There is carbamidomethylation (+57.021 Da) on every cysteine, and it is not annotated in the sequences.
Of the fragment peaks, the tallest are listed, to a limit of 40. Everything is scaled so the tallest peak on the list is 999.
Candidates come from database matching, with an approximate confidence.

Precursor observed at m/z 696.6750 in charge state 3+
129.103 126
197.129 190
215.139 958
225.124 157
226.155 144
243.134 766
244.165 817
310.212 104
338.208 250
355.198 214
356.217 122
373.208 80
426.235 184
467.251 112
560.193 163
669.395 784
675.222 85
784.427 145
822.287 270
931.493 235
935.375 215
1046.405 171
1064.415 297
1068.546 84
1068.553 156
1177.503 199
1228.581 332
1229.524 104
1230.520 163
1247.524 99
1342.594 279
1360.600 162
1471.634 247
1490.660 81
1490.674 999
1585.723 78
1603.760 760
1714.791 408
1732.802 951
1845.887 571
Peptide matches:
#1 ELIEIFDCHFDPAKEPK | confident, 99%
Modifications: only the fixed ones | Elemental formula: C95H142N22O29S | Calculated mass: 2087.0034 Da | Error: -0.1 ppm | Explained intensity: 76% | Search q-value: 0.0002 | Neutral mass: 2087.003 Da | Order taken from the database: E1-L2, F6-D7, P12-K14, P16-K17
Peak labels: y12 at 1490.67, a2 at 215.14, y14 at 1732.80, y2 at 244.17, y6 at 669.40, b2 at 243.13, y13 at 1603.76, y15 at 1845.89, y14-H2O at 1714.79, y10 at 1228.58, b3-H2O at 338.21, y8 at 931.49, y3-H2O at 355.20, int. PAKE at 426.24, int. FDCH at 560.19, b2-H2O at 225.12, y7 at 784.43, y2-H2O at 226.16, y1-H2O at 129.10, b3 at 356.22, b4-H2O at 467.25, y9 at 1068.55, y3 at 373.21

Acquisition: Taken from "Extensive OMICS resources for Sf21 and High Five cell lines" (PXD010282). Organisms in this study: Spodoptera frugiperda and Trichoplusia ni. Experimental condition: strain: High Five; material: cells; extract: tryptic peptides, high pH reversed-phase prefractionated; method: MaxQuant Andromeda peak list, HCD FTMS. Digestion: trypsin. Charge deconvolution was applied to those fragments whose charge was readable.